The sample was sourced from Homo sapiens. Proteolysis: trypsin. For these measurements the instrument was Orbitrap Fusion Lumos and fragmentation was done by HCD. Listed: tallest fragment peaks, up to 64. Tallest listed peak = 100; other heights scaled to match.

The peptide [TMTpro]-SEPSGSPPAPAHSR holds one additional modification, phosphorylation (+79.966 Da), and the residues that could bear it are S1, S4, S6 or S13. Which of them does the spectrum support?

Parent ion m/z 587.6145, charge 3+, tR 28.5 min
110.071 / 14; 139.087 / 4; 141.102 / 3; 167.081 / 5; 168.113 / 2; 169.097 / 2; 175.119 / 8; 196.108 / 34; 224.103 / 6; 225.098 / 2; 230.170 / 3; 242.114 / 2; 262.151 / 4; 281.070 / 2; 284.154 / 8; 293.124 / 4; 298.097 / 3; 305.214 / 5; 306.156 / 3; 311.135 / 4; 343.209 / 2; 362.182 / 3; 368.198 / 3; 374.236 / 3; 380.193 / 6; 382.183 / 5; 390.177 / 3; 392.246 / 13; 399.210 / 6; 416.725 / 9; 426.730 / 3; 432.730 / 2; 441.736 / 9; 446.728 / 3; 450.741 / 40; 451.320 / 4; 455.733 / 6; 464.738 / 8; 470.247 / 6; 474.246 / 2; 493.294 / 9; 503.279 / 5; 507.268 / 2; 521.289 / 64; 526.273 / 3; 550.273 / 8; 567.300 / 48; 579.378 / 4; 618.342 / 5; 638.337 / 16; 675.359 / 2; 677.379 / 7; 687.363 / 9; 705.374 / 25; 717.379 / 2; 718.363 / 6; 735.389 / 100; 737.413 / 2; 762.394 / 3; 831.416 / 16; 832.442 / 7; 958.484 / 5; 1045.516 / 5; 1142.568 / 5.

The modified residue is S6: [TMTpro]-SEPSGS[Phospho]PPAPAHSR. Ion(s) b4 at 705.374 and b5 at 762.394: match for S6, no match for S4. When tested against b1 at 392.246, b2 at 521.289 and b4 at 705.374, the placement at S6 holds and the placement at S1 does not. S6 accounts for y5 at 567.300, y6 at 638.337 and y7 at 735.389, which S13 cannot do.

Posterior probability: 99%
What each peak is: 735.389 y7 | 521.289 b2 | 567.300 y5 | 705.374 b4 | 831.416 b6-H3PO4 | 638.337 y6 | 110.071 immonium H | 392.246 b1 | 493.294 a2 | 687.363 b4-H2O | 416.725 y8++ | 284.154 y5++ | 550.273 y5-NH3 | 175.119 y1 | 677.379 a4 | 832.442 y8 | 718.363 y7-NH3 | 224.103 internal-PSG-H2O | 470.247 y4 | 399.210 y3 | 503.279 b2-H2O | 305.214 tag ion | 958.484 y10-H3PO4 | 1045.516 y11-H3PO4 | 1142.568 y12-H3PO4 | 618.342 b3 | 382.183 y3-NH3 | 262.151 y2 | 306.156 internal-PAH | 762.394 b5 | 368.198 y7++ | 141.102 internal-PA-CO | 169.097 internal-PA | 474.246 internal-PAPAH | 717.379 y7-H2O | 242.114 internal-PSG | 225.098 internal-HS